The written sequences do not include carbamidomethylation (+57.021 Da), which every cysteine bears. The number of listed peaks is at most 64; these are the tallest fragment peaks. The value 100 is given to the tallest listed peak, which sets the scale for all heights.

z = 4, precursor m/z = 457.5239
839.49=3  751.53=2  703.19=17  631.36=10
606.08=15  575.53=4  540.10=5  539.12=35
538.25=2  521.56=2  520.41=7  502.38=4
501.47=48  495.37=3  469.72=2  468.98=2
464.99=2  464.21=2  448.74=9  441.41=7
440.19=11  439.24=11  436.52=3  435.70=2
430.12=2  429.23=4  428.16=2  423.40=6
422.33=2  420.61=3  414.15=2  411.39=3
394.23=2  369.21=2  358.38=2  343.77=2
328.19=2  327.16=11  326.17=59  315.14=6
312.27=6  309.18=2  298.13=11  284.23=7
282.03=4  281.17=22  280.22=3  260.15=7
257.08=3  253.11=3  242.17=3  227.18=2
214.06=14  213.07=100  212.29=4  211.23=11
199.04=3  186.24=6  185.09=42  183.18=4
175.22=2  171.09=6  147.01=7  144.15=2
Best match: VLLPPPPADKPAEKQVK (0.99)
PTMs: none | Molecular formula: C85H143N21O23 | Backbone bonds with an ion: 7 of 16 | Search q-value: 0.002 | Species: Mus musculus | Observed mass: 1826.066 Da | Order not shown by the fragments: V1-L2, P7-A12, E13-V16
Peak assignments:
b2+ 213.07
b3+ 326.17
y14+++ 501.47
a2+ 185.09
y15+++ 539.12
y13++ 703.19
y11++ 606.08
a3+ 298.13
y5+ 631.36
b5+ 520.41
y1+ 147.01
b4+ 423.40
b5+ isotope 521.56

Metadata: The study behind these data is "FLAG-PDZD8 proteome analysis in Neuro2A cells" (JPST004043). Derived from Mus musculus. Sample conditions: strain: Neuro2A; material: anti-FLAG immunoprecipitate from whole cell extract; extract: anti-FLAG affinity purification, SDS-PAGE. Protease used: trypsin. Spectra from LTQ Orbitrap. Fragments were measured at unit resolution, so match them within 0.5 m/z.